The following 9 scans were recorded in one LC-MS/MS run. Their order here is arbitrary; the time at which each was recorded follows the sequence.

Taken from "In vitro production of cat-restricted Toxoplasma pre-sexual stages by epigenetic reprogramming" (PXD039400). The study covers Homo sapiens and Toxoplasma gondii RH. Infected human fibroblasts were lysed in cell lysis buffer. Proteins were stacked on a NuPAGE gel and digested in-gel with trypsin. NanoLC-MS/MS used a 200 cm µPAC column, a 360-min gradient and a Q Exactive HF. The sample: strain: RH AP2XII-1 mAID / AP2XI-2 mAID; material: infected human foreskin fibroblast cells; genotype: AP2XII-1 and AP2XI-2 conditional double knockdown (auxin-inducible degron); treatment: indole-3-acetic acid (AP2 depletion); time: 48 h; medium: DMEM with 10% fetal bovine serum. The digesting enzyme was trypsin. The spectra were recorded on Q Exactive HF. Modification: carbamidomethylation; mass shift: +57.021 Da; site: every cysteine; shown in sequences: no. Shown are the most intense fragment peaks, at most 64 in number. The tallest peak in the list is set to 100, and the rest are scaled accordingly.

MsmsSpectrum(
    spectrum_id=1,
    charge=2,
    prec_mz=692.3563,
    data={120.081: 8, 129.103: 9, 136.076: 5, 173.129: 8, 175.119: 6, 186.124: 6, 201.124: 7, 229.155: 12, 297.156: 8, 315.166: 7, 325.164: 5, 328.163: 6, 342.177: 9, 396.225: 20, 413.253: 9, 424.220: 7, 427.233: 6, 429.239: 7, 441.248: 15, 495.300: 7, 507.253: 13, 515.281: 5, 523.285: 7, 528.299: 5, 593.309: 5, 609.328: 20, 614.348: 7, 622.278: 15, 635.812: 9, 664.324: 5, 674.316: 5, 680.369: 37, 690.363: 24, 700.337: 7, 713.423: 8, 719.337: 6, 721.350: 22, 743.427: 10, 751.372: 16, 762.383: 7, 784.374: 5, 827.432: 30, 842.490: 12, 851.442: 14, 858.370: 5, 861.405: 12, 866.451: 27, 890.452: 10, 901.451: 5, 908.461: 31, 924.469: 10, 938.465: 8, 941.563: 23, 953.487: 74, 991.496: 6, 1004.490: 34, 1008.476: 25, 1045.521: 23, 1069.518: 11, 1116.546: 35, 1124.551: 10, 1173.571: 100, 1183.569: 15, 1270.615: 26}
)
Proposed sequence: LPGYSWTQIYR - confident
Peak identities: 136.076 = imm. Y, 175.119 = y1+, 635.812 = y10++, 680.369 = y5+, 866.451 = y6+, 953.487 = y7+, 1116.546 = y8+, 1173.571 = y9+, 1270.615 = y10+
Probably co-isolated: LGGNVVVSLEGKPL/2 at m/z 691.41, with 229.155 = y2+, 342.177 = b4+, 441.248 = b5+, 743.427 = y7+, 941.563 = y9+
Recorded at 148.0 min

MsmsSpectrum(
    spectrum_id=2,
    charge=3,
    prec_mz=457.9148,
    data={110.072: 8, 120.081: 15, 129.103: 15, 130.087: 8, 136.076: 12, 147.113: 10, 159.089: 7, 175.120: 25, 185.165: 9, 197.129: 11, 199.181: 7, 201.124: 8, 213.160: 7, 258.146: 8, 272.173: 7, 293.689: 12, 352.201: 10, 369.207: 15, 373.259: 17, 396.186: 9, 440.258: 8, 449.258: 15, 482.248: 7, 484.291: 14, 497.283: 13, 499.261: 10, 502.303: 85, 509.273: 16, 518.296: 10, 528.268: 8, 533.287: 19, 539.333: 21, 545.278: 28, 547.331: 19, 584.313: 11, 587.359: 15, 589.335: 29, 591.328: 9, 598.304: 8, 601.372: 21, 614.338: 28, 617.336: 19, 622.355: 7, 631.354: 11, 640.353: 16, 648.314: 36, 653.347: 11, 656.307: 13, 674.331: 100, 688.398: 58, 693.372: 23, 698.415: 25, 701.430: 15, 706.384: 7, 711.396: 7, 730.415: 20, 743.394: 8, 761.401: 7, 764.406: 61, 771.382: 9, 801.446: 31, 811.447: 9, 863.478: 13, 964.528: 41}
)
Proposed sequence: KGPFDEPVEVVR - confident
Peak identities: 120.081 = imm. F, 175.120 = y1+, 373.259 = y3+, 484.291 = y4-H2O+, 502.303 = y4+, 545.278 = b5+, 601.372 = y5+, 656.307 = b6-H2O+, 674.331 = b6+, 698.415 = y6+, 771.382 = b7+
Recorded at 76.6 min

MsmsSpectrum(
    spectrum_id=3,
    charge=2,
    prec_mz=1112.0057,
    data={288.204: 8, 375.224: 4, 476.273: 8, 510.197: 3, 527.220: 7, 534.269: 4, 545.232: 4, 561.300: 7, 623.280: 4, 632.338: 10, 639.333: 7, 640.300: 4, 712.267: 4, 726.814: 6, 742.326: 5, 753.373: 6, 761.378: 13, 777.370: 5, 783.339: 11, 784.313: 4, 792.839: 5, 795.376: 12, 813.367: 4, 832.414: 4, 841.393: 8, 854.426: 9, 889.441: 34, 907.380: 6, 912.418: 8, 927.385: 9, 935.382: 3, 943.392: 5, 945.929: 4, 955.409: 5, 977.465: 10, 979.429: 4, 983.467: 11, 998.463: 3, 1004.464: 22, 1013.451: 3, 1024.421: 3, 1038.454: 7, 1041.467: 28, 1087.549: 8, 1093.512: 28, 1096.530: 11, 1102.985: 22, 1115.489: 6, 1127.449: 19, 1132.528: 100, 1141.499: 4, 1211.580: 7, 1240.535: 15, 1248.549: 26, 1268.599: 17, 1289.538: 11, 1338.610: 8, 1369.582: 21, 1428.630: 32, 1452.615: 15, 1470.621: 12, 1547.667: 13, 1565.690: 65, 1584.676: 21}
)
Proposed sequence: NNSQTIHCGDIETNYTVEK - confident
Peak identities: 375.224 = y3+, 476.273 = y4+, 527.220 = b5-H2O+, 545.232 = b5+, 639.333 = y5+, 640.300 = b6-H2O+, 726.814 = b13-H2O++, 753.373 = y6+, 777.370 = b7-H2O+, 783.339 = y13++, 792.839 = b14++, 795.376 = b7+, 854.426 = y7+, 945.929 = y16-NH3++, 955.409 = b8+, 983.467 = y8+, 1102.985 = precursor-H2O++, 1127.449 = b10+, 1211.580 = y10+, 1240.535 = b11+, 1268.599 = y11+, 1369.582 = b12+, 1428.630 = y12+, 1452.615 = b13-H2O+, 1470.621 = b13+, 1547.667 = y13-H2O+, 1565.690 = y13+, 1584.676 = b14+
Recorded at 54.7 min

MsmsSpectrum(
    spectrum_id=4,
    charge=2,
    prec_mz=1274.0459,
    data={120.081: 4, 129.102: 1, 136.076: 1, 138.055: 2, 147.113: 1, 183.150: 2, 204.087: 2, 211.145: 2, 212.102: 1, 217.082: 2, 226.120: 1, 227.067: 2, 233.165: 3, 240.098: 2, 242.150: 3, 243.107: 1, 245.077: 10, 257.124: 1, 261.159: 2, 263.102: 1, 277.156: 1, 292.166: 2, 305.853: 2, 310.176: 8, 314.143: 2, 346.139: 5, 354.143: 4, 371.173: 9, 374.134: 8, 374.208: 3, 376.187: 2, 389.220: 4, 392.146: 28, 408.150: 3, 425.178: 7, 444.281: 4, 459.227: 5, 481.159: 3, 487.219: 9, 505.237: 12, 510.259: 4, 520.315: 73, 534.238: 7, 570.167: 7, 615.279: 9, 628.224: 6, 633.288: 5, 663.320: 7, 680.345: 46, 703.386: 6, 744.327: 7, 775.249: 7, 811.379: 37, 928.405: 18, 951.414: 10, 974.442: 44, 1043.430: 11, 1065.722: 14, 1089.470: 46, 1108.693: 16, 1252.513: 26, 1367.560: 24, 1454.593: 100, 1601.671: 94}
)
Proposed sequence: EDFLQQNAFSDYDYMCPLYK - confident
Peak identities: 120.081 = imm. F, 129.102 = y1-H2O+, 136.076 = imm. Y, 147.113 = y1+, 183.150 = int PL-CO, 211.145 = int PL, 217.082 = a2+, 227.067 = b2-H2O+, 233.165 = int FL-CO, 242.150 = int LQ, 243.107 = int QN, 245.077 = b2+, 257.124 = int QQ, 261.159 = int FL, 263.102 = int DF, 277.156 = int LY, 292.166 = y2-H2O+, 310.176 = y2+, 314.143 = int QNA, 371.173 = int CPL, 374.134 = b3-H2O+, 374.208 = int PLY, 376.187 = int DFL, 389.220 = int FLQ, 392.146 = b3+, 481.159 = int SDYD, 487.219 = b4-H2O+, 505.237 = b4+, 520.315 = y4+, 534.238 = int CPLY, 570.167 = int DYMC, 615.279 = b5-H2O+, 633.288 = b5+, 663.320 = y5-NH3+, 680.345 = y5+, 744.327 = b6-NH3+, 811.379 = y6+, 928.405 = b8-H2O+, 974.442 = y7+, 1089.470 = y8+, 1252.513 = y9+, 1367.560 = y10+, 1454.593 = y11+, 1601.671 = y12+
Recorded at 236.7 min

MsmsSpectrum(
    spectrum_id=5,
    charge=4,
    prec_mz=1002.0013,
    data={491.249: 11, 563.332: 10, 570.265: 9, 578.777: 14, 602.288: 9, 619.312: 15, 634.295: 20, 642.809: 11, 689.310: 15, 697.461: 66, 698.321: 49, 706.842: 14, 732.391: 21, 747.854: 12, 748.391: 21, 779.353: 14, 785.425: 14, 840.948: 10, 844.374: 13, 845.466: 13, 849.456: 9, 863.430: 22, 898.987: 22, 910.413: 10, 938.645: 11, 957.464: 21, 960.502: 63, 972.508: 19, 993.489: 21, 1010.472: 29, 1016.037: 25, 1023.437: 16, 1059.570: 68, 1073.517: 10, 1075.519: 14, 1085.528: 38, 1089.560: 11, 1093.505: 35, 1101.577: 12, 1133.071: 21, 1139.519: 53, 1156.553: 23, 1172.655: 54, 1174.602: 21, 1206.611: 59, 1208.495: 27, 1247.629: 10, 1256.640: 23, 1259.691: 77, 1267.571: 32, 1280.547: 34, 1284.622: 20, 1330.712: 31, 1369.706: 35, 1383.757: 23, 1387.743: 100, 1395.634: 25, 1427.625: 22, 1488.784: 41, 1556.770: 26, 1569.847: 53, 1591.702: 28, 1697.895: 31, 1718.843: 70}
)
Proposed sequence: ALHLQGQDM(+15.99)EQQVVFSM(+15.99)SFVQGEESNDKIPVALGLK - confident
Peak identities: 563.332 = b5+, 570.265 = b10++, 634.295 = b11++, 689.310 = b12-H2O++, 697.461 = y7+, 698.321 = b12++, 747.854 = b13++, 748.391 = y14-NH3++, 785.425 = y15++, 840.948 = y16-NH3++, 849.456 = y16++, 863.430 = b8+, 898.987 = y17++, 938.645 = y9+, 972.508 = y18++, 1010.472 = b9+, 1016.037 = y19++, 1075.519 = b10-CH4SO+, 1089.560 = y20++, 1133.071 = y21++, 1139.519 = b10+, 1174.602 = y22-CH4SO++, 1206.611 = y22++, 1247.629 = y23-NH3++, 1267.571 = b11+, 1369.706 = y25++, 1395.634 = b12+, 1569.847 = y15+, 1697.895 = y16+
Recorded at 221.0 min

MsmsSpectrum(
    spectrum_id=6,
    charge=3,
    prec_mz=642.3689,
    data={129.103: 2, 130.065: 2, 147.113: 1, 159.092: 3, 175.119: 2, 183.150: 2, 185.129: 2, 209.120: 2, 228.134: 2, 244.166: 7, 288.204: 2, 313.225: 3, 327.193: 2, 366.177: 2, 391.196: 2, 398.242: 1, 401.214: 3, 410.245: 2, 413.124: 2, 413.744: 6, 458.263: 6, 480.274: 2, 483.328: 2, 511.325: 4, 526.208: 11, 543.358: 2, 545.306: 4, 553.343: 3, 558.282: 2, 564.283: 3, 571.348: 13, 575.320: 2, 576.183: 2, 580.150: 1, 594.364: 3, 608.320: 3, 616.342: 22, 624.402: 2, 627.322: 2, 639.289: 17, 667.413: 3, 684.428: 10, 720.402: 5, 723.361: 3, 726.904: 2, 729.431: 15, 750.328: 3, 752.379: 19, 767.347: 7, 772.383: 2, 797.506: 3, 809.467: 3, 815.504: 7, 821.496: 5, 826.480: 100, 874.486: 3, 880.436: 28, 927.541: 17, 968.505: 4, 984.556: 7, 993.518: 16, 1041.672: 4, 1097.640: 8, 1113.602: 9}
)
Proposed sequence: LGGIVALSTWTPLAQELR - confident
Peak identities: 159.092 = imm. W, 175.119 = y1+, 185.129 = int AL, 228.134 = b3+, 288.204 = y2+, 413.744 = y7++, 483.328 = a6+, 511.325 = b6+, 545.306 = y4+, 616.342 = y5+, 624.402 = b7+, 729.431 = y6+, 826.480 = y7+, 1113.602 = y9+
Recorded at 292.7 min

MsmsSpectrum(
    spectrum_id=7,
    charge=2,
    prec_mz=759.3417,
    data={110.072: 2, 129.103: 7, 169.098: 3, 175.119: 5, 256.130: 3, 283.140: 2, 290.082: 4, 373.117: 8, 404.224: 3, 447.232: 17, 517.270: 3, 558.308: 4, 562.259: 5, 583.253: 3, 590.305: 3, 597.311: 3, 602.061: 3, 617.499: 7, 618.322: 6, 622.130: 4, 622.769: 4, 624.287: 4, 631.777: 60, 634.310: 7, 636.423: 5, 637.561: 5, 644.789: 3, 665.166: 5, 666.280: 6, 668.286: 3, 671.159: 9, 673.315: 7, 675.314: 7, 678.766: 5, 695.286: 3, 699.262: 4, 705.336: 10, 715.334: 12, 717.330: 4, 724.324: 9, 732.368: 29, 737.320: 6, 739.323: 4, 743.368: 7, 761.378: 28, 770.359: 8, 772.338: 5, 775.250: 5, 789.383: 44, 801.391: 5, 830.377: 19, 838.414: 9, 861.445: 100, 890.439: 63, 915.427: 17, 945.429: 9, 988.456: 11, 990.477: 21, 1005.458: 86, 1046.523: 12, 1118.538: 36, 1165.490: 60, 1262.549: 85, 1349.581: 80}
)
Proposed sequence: APSPCDTGGLDTGGGR - confident
Peak identities: 169.098 = b2+, 175.119 = y1+, 256.130 = b3+, 373.117 = int PCD, 447.232 = y5+, 562.259 = y6+, 583.253 = y12++, 622.769 = y13-H2O++, 631.777 = y13++, 666.280 = y14-H2O++, 715.334 = y8-NH3+, 732.368 = y8+, 789.383 = y9+, 890.439 = y10+, 1005.458 = y11+, 1165.490 = y12+, 1262.549 = y13+, 1349.581 = y14+
Recorded at 48.6 min

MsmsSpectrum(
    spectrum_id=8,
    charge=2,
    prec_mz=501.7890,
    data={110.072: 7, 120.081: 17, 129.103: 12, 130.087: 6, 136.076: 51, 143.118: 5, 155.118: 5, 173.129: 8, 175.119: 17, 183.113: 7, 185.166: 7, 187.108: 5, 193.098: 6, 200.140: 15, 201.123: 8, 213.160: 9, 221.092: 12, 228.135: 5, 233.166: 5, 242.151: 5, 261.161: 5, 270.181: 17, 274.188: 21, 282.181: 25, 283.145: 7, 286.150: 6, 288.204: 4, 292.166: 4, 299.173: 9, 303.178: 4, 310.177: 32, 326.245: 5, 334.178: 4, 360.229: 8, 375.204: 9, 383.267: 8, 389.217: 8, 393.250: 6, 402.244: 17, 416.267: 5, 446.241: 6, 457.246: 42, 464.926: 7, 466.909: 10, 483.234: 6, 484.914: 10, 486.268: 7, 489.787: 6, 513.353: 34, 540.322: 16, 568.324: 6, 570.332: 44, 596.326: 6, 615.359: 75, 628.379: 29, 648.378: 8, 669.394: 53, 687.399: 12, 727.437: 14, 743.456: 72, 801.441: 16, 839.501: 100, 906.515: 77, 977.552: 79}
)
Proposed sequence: YGIVLFYK - confident
Peak identities: 120.081 = imm. F, 129.103 = y1-H2O+, 130.087 = y1-NH3+, 136.076 = imm. Y, 193.098 = a2+, 221.092 = b2+, 270.181 = int GIV, 292.166 = y2-H2O+, 310.177 = y2+, 326.245 = int IVL, 334.178 = b3+, 360.229 = int VLF, 383.267 = int GIVL, 457.246 = y3+, 570.332 = y4+, 669.394 = y5+, 839.501 = y7+
Probably co-isolated: NLLSVAYKNVVGAR/3 at m/z 501.96, with 175.119 = y1+, 228.135 = b2+, 303.178 = y3+, 402.244 = y4+, 615.359 = y6+, 743.456 = y7+, 906.515 = y8+, 977.552 = y9+
Recorded at 162.0 min

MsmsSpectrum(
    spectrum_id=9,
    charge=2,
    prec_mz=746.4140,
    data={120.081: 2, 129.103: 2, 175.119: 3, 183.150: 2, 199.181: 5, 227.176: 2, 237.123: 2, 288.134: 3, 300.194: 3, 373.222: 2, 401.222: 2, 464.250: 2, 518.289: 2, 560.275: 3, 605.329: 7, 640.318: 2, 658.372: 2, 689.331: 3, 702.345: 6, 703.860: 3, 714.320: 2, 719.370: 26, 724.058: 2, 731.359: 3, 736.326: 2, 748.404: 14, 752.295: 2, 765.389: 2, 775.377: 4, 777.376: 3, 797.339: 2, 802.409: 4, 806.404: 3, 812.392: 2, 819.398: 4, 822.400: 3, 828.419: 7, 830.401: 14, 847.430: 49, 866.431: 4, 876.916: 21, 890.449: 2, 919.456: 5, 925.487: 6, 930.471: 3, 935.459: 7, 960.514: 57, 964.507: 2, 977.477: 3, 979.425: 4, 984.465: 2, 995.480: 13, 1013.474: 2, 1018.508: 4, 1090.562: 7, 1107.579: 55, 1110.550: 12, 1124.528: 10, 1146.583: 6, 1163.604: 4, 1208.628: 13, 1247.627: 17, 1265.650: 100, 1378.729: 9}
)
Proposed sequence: LLGTFLQNSETLR - confident
Peak identities: 120.081 = imm. F, 175.119 = y1+, 199.181 = a2+, 227.176 = b2+, 518.289 = y4+, 605.329 = y5+, 702.345 = y6-NH3+, 719.370 = y6+, 830.401 = y7-NH3+, 847.430 = y7+, 960.514 = y8+, 1090.562 = y9-NH3+, 1107.579 = y9+, 1208.628 = y10+, 1265.650 = y11+, 1378.729 = y12+
Recorded at 156.4 min